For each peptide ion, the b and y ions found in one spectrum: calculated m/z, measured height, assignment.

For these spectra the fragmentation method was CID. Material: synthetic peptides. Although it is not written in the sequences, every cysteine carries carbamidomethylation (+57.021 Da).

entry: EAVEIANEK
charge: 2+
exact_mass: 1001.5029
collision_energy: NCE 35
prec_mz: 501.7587
mass_to_charge: [461.235, 574.320, 703.362, 390.198, 401.719, 802.430, 201.087, 429.198, 613.319, 276.155, 542.282, 300.155, 856.405, 352.185, 437.237, 147.113, 873.468, 727.362]
rel_int: [100, 47, 41, 25, 18, 10, 6, 6, 6, 5, 5, 4, 4, 3, 3, 2, 2, 1]
assignment: ["y4", "y5", "y6", "y3", "y7^2", "y7", "b2", "b4", "b6", "y2", "b5", "b3", "b8", "y6^2", "y8^2", "y1", "y8", "b7"]

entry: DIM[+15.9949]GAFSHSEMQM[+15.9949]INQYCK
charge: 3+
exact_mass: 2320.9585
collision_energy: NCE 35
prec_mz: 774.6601
mass_to_charge: [1047.431, 611.747, 749.294, 712.308, 805.836, 1088.434, 973.913, 909.884, 470.207, 825.392, 675.776, 1008.418, 972.428, 926.887, 862.857, 836.350, 550.747, 598.265, 616.267, 724.304, 1091.446, 504.212, 651.281, 738.313, 307.143, 376.154, 945.403, 413.200, 792.834, 546.227, 1100.486, 1222.487, 299.636, 433.175, 486.717, 680.788, 1350.545, 356.658, 962.404, 875.372, 1231.527]
rel_int: [100, 92, 74, 70, 49, 47, 40, 38, 32, 32, 30, 26, 25, 23, 19, 17, 15, 15, 15, 15, 15, 13, 13, 13, 11, 11, 11, 9, 9, 8, 8, 8, 6, 6, 6, 6, 6, 4, 4, 2, 2]
assignment: ["y17^2", "b11^2", "b13^2", "y5", "b14^2", "b18^2", "y16^2", "y14^2", "y3", "y6", "b12^2", "b17^2", "y7", "b16^2", "b15^2", "y13^2", "y8^2", "y4", "y9^2", "y11^2", "b10", "b5", "b6", "b7", "y2", "b3", "y15^2", "y6^2", "y12^2", "b10^2", "y8", "b11", "y4^2", "b4", "y7^2", "y10^2", "b12", "y5^2", "b9", "b8", "y9"]

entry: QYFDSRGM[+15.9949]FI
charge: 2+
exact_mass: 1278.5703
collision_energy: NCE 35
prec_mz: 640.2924
mass_to_charge: [988.456, 841.387, 726.360, 279.170, 494.731, 574.745, 1001.415, 292.129, 483.227, 439.198, 576.263, 554.225, 797.358, 501.211, 426.206, 421.197, 399.182, 854.379, 1148.483, 1151.519]
rel_int: [100, 96, 95, 89, 68, 68, 25, 23, 23, 20, 18, 16, 14, 12, 9, 5, 4, 4, 4, 4]
assignment: ["y8", "y7", "y6", "y2", "y8^2", "b9^2", "b8", "b2", "y4", "b3", "y9^2", "b4", "b6", "b8^2", "y3", "y7^2", "b6^2", "b7", "b9", "y9"]

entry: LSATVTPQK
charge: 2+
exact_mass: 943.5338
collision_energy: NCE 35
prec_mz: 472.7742
mass_to_charge: [744.425, 673.388, 572.340, 372.224, 201.123, 373.208, 573.324, 831.457, 798.436, 275.171, 147.113, 272.160, 337.198, 416.232]
rel_int: [100, 53, 49, 41, 34, 26, 19, 19, 6, 4, 3, 3, 3, 3]
assignment: ["y7", "y6", "y5", "y3", "b2", "b4", "b6", "y8", "b8", "y2", "y1", "b3", "y6^2", "y8^2"]

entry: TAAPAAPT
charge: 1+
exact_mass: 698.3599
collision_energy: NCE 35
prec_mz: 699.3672
mass_to_charge: [483.256, 456.245, 527.282, 412.219, 580.309, 217.118, 341.182, 288.155]
rel_int: [100, 40, 10, 4, 3, 2, 2, 1]
assignment: ["b6", "y5", "y6", "b5", "b7", "y2", "b4", "y3"]

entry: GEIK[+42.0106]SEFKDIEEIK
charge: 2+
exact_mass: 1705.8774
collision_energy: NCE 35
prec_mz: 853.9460
mass_to_charge: [760.914, 1237.631, 1447.695, 704.372, 631.366, 1076.526, 1021.556, 746.393, 1150.599, 1189.610, 1318.652, 1560.779, 724.351, 874.488, 1407.737, 833.404, 518.282, 470.261, 659.830, 260.197, 389.239, 825.435, 300.155, 619.319, 686.336, 557.293, 595.309, 961.499, 481.253, 780.893, 538.767, 1520.821, 575.803]
rel_int: [100, 92, 68, 53, 51, 50, 42, 31, 31, 29, 27, 27, 18, 18, 18, 14, 11, 10, 10, 9, 9, 9, 7, 6, 6, 4, 4, 4, 3, 3, 2, 2, 1]
assignment: ["y12^2", "y10", "b12", "y11^2", "y5", "b9", "y8", "y6", "y9", "b10", "b11", "b13", "b12^2", "y7", "y11", "b7", "y4", "b4", "b11^2", "y2", "y3", "y13^2", "b3", "y10^2", "b6", "b5", "b10^2", "b8", "b8^2", "b13^2", "b9^2", "y12", "y9^2"]

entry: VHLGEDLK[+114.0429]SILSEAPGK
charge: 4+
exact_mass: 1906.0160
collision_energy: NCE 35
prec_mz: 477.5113
mass_to_charge: [603.828, 588.299, 660.370, 440.582, 294.653, 372.224, 503.769, 382.701, 501.267, 572.322, 651.310, 301.187, 351.195, 536.283, 768.407, 419.578, 457.921, 547.285, 237.135, 402.887, 701.383, 326.158, 451.253, 512.607, 703.886, 764.394, 407.737, 557.637, 686.378, 204.134, 350.219, 407.240, 628.864, 186.616, 251.137, 365.193, 381.884, 803.925]
rel_int: [100, 54, 37, 27, 26, 21, 20, 19, 19, 19, 19, 16, 14, 13, 10, 9, 8, 6, 5, 5, 5, 4, 4, 4, 4, 4, 3, 3, 3, 2, 2, 2, 2, 1, 1, 1, 1, 1]
assignment: ["b10^2", "y6", "b11^2", "b11^3", "y6^2", "y4", "b8^2", "b7^2", "y5", "y10^2", "b6", "y3", "y7^2", "b5", "b13^2", "y11^3", "y12^3", "b9^2", "b2", "b10^3", "y7", "b6^2", "y9^2", "b13^3", "b12^2", "b7", "y8^2", "y15^3", "y12^2", "y2", "b3", "b4", "y11^2", "y4^2", "y5^2", "b9^3", "y10^3", "b14^2"]

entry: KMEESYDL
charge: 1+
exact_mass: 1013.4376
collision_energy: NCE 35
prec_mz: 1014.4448
mass_to_charge: [883.350, 768.323, 755.309, 518.228, 605.260, 886.350, 389.185, 626.267]
rel_int: [100, 34, 8, 7, 7, 5, 4, 1]
assignment: ["b7", "b6", "y6", "b4", "b5", "y7", "b3", "y5"]